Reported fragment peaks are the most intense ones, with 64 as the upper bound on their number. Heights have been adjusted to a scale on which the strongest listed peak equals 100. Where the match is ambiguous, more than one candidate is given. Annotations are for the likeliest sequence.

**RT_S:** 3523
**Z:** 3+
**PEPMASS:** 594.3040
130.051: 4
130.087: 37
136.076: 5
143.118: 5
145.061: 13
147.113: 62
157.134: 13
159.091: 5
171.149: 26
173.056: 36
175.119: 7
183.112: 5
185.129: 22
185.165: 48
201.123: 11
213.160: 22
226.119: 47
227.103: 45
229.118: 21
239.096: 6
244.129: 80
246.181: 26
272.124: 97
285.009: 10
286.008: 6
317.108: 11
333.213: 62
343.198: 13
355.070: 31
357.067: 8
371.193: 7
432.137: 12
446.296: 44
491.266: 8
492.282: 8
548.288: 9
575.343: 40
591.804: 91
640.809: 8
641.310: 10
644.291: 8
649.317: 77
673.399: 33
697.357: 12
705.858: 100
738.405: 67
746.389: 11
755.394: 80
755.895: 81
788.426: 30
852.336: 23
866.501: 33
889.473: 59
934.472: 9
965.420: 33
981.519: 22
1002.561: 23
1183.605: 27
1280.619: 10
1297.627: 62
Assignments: y1 (147.113), y2 (246.181), y3 (333.213), y4 (446.296), y5 (575.343), y6 (738.405), y7 (866.501), y8 (981.519), y8++ (491.266), y9++ (548.288), y10++ (591.804), y11 (1297.627), y11++ (649.317), y12++ (705.858), y13++ (755.394), b2 (173.056), b3 (272.124), b4 (371.193), y1-NH3 (130.087), y11-NH3++ (640.809), y13-H2O++ (746.389), a2 (145.061), a3 (244.129), a4 (343.198), int IS-H2O (183.112), int VL-CO (185.165), int IS (201.123), int VL (213.160), int LD (229.118), int DSN (317.108), int DSND (432.137), imm Y (136.076), y11-NH3++ M+1 (641.310), y13++ M+1 (755.895)
First choice: N(+0.98)GVVLDSNDKYEISVK (fairly confident)
Modified residues: deamidation on N1
Molecular formula: C77H125N19O29
Explained intensity: 72%
Bond coverage: 14 of 15
Taxon: Mus musculus
Observed mass: 1779.890 Da
Residues whose order the peaks leave open: N1-G2

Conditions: The specimen is from Mus musculus. The peptides result from digestion with trypsin. Mass spectrometer used: Q Exactive.